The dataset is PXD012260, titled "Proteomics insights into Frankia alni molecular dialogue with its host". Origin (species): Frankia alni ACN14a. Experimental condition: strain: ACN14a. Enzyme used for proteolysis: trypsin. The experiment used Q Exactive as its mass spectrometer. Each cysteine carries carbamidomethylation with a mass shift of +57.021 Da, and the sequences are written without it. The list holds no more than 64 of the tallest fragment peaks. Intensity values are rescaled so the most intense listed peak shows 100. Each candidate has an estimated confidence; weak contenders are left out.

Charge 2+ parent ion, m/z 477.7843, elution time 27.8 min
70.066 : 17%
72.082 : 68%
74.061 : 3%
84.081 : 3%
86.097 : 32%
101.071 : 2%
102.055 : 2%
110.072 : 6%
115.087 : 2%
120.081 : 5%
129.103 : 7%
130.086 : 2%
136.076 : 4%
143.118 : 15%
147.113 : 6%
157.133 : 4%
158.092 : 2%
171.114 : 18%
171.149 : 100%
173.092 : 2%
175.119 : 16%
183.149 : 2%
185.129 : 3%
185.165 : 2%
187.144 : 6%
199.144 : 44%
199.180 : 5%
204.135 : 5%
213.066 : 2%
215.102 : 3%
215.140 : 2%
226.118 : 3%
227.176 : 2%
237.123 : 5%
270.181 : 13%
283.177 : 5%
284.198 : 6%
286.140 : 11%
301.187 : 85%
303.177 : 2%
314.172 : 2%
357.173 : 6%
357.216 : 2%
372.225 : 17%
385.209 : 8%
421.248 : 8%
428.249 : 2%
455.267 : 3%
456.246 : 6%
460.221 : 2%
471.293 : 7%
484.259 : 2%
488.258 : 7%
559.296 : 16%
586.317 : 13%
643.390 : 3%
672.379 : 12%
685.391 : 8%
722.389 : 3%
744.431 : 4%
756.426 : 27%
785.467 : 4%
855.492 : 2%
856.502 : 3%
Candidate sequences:
1. VVAVDVAPGK | 0.99
Molecular formula: C43H75N11O13
Precursor mass error: -0.6 ppm
Explained intensity: 66%
Backbone bonds with an ion: 9 of 9
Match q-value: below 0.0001
Source protein: alcohol dehydrogenase (FRAAL1637, Q0RQ84)
Protein positions: 195-204
Observed mass: 953.554 Da
Peak identities:
171.149,a_2
301.187,y_3
72.082,imm(V)
199.144,b_2
756.426,y_8
70.066,imm(P)
372.225,y_4
270.181,b_3
586.317,y_6
286.140,int AVD
385.209,int VAVD
685.391,y_7
129.103,y_1-H2O
471.293,y_5
147.113,y_1
204.135,y_2
283.177,y_3-H2O
84.081,imm(K-NH3)
226.118,int APG
215.102,int VD
130.086,y_1-NH3
314.172,int VDV
855.492,y_9
428.249,y_9++
Likely also present: VAILAGQGAR (2+, m/z 478.29): b_2 171.114, y_1 175.119, b_3 284.198, y_3 303.177, y_5 488.258, y_6 559.296, y_7 672.379, y_8 785.467, y_9 856.502